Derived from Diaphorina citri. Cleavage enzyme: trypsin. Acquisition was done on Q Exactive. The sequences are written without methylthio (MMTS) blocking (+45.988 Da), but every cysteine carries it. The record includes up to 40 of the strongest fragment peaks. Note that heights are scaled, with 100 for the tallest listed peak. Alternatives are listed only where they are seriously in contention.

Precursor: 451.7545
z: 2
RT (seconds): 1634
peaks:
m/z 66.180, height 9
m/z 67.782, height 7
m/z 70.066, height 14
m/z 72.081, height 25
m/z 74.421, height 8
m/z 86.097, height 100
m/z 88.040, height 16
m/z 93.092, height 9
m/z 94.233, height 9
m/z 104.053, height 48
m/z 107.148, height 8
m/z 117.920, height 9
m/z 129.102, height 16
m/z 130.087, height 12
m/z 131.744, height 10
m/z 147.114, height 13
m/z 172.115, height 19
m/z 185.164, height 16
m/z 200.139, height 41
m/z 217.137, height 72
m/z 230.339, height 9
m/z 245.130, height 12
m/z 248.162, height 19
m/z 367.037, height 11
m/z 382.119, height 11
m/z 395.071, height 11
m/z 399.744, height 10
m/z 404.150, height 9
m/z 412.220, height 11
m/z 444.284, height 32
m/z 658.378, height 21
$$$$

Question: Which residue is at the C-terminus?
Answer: Lysine, i.e. K.

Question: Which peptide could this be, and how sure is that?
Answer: MLVDPVTK (very likely, 95%)

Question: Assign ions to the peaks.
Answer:
Imm-P: 70.066
Imm-V: 72.081
Imm-L/I: 86.097
Imm-D: 88.040
Imm-M: 104.053
y1-H2O: 129.102
y1-NH3: 130.087
y1: 147.114
a2: 217.137
b2: 245.130
y2: 248.162
y4: 444.284
y6: 658.378

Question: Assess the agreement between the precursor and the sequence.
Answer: Theoretical m/z = 451.7544, thus error = +0.2 ppm.

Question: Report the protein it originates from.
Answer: Very long-chain specific acyl-CoA dehydrogenase, mitochondrial (LOC103511783, A0A3Q0J3I1), residues 83 to 90.

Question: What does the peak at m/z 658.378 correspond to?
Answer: The signal at m/z 658.378 corresponds to y6, namely the last 6 residues (VDPVTK), charge 1+.